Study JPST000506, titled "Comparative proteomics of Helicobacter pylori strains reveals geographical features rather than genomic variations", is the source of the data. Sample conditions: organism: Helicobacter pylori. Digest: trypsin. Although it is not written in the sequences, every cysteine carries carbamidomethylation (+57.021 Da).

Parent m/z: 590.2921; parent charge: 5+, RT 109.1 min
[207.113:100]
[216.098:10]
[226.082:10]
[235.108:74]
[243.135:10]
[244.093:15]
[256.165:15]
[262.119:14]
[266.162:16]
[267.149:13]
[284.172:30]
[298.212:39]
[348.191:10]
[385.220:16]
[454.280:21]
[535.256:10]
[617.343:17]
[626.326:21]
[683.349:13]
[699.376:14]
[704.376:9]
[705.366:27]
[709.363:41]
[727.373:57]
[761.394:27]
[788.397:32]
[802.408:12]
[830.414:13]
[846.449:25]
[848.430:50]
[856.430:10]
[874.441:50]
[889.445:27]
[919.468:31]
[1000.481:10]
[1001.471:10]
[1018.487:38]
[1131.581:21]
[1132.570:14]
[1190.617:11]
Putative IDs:
- DLRPSGTFFNEQDIHASIASGSYGIHK, probability 0.90
Chemical formula: C130H195N37O42
Calculated mass: 2946.4260 Da
Precursor mass error: -0.6 ppm
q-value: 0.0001
Source protein: Flavin prenyltransferase UbiX (ubiX, O26011)
Residues: 55-81
Organism: Helicobacter pylori
Observed mass: 2946.424 Da
Order not shown by the fragments: D1-R3, P4-G6, F9-H15, A16-I18, G24-I25, H26-K27
Assignments: ASG internal (216.098); NE-H2O internal (226.082); NE internal (244.093); FN internal (262.119); y2-H2O (266.162); y2-NH3 (267.149); y2 (284.172); b3 (385.220); y4 (454.280); y5 (617.343); b6 (626.326); a7 (699.376); y6 (704.376); b7-H2O (709.363); b7 (727.373); y7 (761.394); y8-H2O (830.414); a8 (846.449); y8 (848.430); b8-H2O (856.430); b8 (874.441); y9 (919.468); y12 (1190.617)